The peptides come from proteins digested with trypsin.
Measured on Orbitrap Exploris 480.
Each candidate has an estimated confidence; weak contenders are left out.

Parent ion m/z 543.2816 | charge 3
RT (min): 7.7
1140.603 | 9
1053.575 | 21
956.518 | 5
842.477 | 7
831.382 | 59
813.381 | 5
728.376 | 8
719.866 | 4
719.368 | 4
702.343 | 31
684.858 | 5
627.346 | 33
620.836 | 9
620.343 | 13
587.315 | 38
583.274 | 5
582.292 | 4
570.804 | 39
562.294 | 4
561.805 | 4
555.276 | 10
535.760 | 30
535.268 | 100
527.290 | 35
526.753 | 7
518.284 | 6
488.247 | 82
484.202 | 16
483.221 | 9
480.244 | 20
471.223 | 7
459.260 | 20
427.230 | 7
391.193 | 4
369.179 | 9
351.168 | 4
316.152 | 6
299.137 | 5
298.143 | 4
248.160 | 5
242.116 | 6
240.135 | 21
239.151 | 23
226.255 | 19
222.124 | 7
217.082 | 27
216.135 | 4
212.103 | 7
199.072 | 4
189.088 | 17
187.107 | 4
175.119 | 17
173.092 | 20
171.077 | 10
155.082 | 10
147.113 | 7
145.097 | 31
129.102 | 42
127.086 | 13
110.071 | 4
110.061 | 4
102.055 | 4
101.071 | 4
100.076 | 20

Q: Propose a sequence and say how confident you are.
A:
- ATSEVSPNSKPAPNTK	secure

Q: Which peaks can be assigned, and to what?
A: {"Imm-E": 102.06, "y1-H2O": 129.10, "a2": 145.10, "y1": 147.11, "b2-H2O": 155.08, "b2": 173.09, "b3-H2O": 242.12, "y2": 248.16, "int. SEV-H2O": 298.14, "int. SPN": 299.14, "int. SEV": 316.15, "int. PNSK": 427.23, "y4": 459.26, "y10-H2O^2": 518.28, "y10^2": 527.29, "y11-H2O^2": 561.81, "y11-NH3^2": 562.29, "y11^2": 570.80, "y12^2": 620.34, "y6": 627.35, "y13^2": 684.86, "y14-H2O^2": 719.37, "y14-NH3^2": 719.87, "y14^2": 728.38, "y8": 842.48, "y9": 956.52, "y10": 1053.58, "y11": 1140.60}

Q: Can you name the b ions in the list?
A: b2.

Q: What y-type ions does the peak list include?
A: y1, y2, y4, y6, y8, y9, y10, y11, y12, y13 and y14.

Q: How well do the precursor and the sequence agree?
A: The calculated m/z comes out at 543.2810, for an error of +1.0 ppm.

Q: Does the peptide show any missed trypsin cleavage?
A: None present.